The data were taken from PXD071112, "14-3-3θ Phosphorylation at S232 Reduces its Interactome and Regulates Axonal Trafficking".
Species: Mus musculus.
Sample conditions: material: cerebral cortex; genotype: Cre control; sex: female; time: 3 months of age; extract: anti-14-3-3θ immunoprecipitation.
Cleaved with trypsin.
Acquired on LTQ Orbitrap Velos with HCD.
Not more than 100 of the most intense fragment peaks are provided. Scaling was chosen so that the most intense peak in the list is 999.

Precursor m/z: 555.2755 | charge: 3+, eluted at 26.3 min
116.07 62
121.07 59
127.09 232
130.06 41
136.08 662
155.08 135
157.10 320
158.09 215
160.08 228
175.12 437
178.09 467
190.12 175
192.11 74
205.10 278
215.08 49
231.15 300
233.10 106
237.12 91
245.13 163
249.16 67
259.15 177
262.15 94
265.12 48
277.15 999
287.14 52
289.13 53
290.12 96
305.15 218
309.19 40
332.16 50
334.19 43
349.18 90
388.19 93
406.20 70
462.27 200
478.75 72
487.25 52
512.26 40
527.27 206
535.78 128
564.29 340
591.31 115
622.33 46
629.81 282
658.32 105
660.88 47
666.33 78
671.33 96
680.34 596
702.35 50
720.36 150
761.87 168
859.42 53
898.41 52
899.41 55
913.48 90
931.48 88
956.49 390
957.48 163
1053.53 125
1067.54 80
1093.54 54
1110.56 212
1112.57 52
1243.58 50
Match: (ac)-VYTMGPPREELSSR [high]
PTMs: acetylation on the N-terminus | Calculated mass: 1662.8036 Da | Backbone bonds with an ion: 12 of 13 | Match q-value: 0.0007 | Precursor neutral mass: 1662.805 Da | Stretches of unproven order: P7-R8
What each peak is:
a2 277.15
immonium Y 136.08
y12^2 680.34
y1 175.12
y8-NH3 956.49
y10^2 564.29
y11^2 629.81
TM-CO internal 205.10
GP-CO internal 127.09
b2 305.15
y1-NH3 158.09
y10-NH3 1110.56
y9-NH3^2 527.27
y4 462.27
y13^2 761.87
y2-NH3 245.13
y6 720.36
GP internal 155.08
y9^2 535.78
y9-NH3 1053.53
y5 591.31
TM internal 233.10
b11^2 658.32
TMG internal 290.12
y12-H2O^2 671.33
y2 262.15
b3-H2O 388.19
YT-CO internal 237.12
y3 349.18
y8-NH3^2 478.75
b3 406.20
y7-NH3 859.42
b2-H2O 287.14
y8^2 487.25
y3-NH3 332.16
y6-H2O 702.35
TM-H2O internal 215.08
YT internal 265.12